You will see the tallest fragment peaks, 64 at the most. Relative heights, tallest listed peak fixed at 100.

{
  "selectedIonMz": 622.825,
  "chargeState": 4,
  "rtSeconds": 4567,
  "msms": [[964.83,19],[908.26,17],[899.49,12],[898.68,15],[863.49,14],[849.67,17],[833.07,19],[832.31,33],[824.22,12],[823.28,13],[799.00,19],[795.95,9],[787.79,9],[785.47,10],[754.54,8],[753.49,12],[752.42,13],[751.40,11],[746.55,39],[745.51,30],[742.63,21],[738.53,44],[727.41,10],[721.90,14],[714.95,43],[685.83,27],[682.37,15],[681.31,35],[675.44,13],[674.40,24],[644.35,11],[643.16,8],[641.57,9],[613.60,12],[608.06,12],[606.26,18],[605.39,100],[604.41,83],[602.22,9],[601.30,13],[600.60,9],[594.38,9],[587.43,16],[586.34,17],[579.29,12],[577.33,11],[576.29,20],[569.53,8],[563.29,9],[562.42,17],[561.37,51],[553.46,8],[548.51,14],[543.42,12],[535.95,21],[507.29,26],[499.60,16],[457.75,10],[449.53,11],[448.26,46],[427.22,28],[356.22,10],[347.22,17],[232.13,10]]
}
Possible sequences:
1) EMLAPTAAIVGM[Oxidation]GLADSVALITDGR [0.85]
Modified residues: oxidation on M12
Chemical formula: C106H182N28O36S2
Share of listed intensity explained: 29%
Backbone bonds with an ion: 11 of 24
Identified fragments: 232.13 y2, 347.22 y3, 356.22 b3-H2O, 427.22 b4-H2O, 448.26 y4, 561.37 y5, 562.42 y5 isotope, 601.30 b12++, 644.35 y13++, 674.40 y6, 675.44 y6 isotope, 721.90 b15++, 727.41 y7-H2O, 745.51 y7, 746.55 y15++, 785.47 b8, 795.95 y16++, 908.26 b19++

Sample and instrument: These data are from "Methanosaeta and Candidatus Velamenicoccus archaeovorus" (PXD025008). Conditions of this sample: run type: fraction series; organism: Methanosaeta and Candidatus Velamenicoccus archaeovorus (enrichment culture); material: cells; medium: methanogenic medium with limonene as carbon source; extract: 10 000 S pellet (10kS cells); fraction: gel slice 01. The peptides result from digestion with trypsin. Fragment spectra were generated by CID and measured on LTQ Orbitrap Velos. Low-resolution MS/MS; allow 0.5 m/z on fragment masses.